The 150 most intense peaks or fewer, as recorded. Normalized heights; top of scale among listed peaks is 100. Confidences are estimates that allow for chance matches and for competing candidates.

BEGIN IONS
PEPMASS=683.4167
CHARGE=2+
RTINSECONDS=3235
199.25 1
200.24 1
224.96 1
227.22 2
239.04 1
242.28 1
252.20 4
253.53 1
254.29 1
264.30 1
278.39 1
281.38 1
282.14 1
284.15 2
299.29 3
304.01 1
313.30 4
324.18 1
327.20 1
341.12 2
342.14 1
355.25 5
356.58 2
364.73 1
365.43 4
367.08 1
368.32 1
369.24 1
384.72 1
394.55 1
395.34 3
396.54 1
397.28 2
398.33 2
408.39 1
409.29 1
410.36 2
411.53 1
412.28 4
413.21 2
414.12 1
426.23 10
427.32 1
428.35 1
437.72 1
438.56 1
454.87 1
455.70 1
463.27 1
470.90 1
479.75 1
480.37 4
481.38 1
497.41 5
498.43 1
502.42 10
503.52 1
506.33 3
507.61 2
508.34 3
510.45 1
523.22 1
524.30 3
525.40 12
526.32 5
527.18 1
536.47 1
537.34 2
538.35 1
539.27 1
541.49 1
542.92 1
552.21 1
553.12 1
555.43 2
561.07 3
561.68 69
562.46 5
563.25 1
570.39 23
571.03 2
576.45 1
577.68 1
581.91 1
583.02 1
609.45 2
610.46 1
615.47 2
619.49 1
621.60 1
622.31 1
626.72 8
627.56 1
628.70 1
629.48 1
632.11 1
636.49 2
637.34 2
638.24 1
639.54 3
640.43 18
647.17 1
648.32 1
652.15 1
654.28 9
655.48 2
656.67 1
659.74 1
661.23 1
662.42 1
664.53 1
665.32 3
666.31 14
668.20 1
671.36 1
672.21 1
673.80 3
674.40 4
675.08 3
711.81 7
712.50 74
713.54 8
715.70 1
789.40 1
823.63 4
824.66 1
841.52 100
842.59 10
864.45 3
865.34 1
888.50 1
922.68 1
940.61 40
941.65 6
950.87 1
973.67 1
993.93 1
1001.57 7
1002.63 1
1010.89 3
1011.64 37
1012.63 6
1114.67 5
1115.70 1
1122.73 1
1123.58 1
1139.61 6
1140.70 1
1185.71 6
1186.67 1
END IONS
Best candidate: LLQAVEPIHLAR[+6.0201]
Posterior probability: 0.99
Elemental formula: C56[13C]6H106N18O16 | Theoretical neutral mass: 1364.8235 Da | Error: -3.4 ppm | Bond coverage: 9 of 11 | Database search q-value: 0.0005 | Species: Mus musculus
Fragment matches: 227.22 = b2, 252.20 = y2, 355.25 = b3, 426.23 = b4, 427.32 = b4 M+1, 502.42 = y4, 503.52 = y4 M+1, 506.33 = y9^2, 508.34 = b5-NH3, 525.40 = b5, 526.32 = b5 M+1, 570.39 = y10^2, 654.28 = b6, 674.40 = precursor-H2O^2, 712.50 = y6, 713.54 = y6 M+1, 823.63 = y7-H2O, 824.66 = y7-H2O M+1, 841.52 = y7, 842.59 = y7 M+1, 864.45 = b8, 865.34 = b8 M+1, 940.61 = y8, 941.65 = y8 M+1, 1001.57 = b9, 1002.63 = b9 M+1, 1011.64 = y9, 1012.63 = y9 M+1, 1114.67 = b10, 1115.70 = b10 M+1, 1139.61 = y10, 1140.70 = y10 M+1, 1185.71 = b11, 1186.67 = b11 M+1

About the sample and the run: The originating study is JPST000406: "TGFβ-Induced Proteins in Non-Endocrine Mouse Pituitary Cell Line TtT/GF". This sample is of Mus musculus origin. Sample conditions: strain: TtT/GF; material: cultured cells; silac mix: vehicle (light) and TGFβ (heavy); fraction: fraction 15. enzyme=trypsin. Data were collected on LTQ Orbitrap. Fragment masses are of low resolution, good to about 0.5 m/z.